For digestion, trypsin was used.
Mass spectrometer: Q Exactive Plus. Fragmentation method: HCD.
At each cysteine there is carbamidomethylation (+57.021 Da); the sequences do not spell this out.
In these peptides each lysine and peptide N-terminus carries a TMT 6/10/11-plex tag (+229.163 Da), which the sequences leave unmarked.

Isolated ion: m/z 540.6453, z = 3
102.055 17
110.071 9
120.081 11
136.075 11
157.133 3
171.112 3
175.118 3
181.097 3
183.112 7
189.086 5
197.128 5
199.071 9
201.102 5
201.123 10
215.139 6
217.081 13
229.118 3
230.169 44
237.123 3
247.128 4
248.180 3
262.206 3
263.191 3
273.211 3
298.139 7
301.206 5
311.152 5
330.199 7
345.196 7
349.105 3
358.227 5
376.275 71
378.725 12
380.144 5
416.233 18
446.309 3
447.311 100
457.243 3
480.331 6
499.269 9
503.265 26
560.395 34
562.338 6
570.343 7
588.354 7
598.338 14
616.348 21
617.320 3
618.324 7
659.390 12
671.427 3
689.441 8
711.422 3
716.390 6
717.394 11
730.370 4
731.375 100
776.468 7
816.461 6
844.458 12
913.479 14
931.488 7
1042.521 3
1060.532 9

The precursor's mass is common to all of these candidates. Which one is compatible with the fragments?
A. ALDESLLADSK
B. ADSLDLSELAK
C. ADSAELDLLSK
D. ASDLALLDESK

The peptide is ADSLDLSELAK (B). Counting the matched b and y ions gives 2 for A, 13 for B, 4 for C and 4 for D.

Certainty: 99%
Assignments: 102.06 imm E; 183.11 internal SL-H2O; 189.09 internal SE-CO; 199.07 internal SE-H2O; 201.12 internal SL; 217.08 internal SE; 229.12 internal LD; 230.17 intact tag; 273.21 a1; 301.21 b1; 376.28 y1; 416.23 b2; 447.31 y2; 503.27 b3; 560.40 y3; 588.35 a4; 598.34 b4-H2O; 616.35 b4; 671.43 y4-H2O; 689.44 y4; 731.38 b5; 776.47 y5; 816.46 a6; 844.46 b6; 913.48 b7-H2O; 931.49 b7; 1042.52 b8-H2O; 1060.53 b8